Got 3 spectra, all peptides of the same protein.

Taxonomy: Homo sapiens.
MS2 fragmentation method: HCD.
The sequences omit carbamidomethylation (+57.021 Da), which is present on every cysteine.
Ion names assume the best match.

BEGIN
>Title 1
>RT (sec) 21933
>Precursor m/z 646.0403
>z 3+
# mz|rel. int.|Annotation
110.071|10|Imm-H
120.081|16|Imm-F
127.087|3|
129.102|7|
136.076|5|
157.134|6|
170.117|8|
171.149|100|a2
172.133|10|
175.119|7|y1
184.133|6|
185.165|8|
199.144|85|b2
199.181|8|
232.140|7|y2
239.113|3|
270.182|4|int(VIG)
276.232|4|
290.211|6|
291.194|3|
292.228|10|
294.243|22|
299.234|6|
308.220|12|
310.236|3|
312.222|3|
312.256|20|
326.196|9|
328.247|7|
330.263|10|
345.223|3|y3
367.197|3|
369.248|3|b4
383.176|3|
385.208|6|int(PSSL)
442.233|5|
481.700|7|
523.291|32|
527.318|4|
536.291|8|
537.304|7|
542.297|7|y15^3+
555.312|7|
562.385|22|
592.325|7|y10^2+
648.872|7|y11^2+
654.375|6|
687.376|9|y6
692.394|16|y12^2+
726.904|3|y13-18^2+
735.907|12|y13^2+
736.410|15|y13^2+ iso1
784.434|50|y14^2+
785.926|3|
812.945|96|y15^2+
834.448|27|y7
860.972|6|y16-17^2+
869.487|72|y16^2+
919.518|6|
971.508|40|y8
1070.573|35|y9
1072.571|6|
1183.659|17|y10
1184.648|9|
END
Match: VVIGPSSLIVHFNEVIGR
Confidence in the match: high

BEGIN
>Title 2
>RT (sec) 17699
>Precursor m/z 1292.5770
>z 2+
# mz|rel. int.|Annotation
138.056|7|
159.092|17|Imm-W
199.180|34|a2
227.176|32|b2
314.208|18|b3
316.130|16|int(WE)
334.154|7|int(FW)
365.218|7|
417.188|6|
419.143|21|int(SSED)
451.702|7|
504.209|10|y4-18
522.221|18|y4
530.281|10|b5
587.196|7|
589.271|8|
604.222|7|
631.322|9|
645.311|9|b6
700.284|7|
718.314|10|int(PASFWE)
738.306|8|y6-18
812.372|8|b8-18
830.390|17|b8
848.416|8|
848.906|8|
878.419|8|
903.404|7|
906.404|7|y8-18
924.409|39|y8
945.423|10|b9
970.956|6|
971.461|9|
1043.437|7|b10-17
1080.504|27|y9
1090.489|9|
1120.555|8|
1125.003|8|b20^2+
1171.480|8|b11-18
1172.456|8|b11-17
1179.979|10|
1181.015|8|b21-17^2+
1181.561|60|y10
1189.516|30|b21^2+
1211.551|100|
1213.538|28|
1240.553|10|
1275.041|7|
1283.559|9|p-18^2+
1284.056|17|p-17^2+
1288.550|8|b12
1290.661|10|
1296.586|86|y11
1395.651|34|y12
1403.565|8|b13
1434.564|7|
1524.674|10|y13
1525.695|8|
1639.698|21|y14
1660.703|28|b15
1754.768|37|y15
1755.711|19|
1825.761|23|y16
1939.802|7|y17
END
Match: LLSSEDNADDEVDTRPASFWETS
Confidence in the match: high

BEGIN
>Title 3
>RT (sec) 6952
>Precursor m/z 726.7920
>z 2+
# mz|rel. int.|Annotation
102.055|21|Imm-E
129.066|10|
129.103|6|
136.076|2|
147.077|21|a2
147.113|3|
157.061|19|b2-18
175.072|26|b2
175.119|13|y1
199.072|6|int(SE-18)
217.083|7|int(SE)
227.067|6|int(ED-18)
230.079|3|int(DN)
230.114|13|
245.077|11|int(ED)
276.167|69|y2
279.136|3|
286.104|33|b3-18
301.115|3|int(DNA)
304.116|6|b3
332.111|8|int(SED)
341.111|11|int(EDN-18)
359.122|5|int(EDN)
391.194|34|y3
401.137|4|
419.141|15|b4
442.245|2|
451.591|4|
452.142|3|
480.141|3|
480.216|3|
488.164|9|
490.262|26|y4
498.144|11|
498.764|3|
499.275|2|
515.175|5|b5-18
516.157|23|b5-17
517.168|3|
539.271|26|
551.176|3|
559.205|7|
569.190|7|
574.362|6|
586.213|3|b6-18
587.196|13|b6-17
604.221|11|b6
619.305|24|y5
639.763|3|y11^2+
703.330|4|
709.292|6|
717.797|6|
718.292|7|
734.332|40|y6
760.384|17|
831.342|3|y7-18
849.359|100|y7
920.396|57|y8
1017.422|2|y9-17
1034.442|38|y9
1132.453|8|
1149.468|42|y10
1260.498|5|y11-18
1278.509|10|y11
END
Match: SSEDNADDEVDTR
Confidence in the match: high

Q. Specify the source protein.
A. Hepatocyte growth factor receptor (MET, P08581).

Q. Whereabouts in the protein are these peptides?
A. VVIGPSSLIVHFNEVIGR (1069-1086), LLSSEDNADDEVDTRPASFWETS (1368-1390), SSEDNADDEVDTR (1370-1382).

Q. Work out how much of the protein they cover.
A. 41 of 1390 residues; coverage 3%.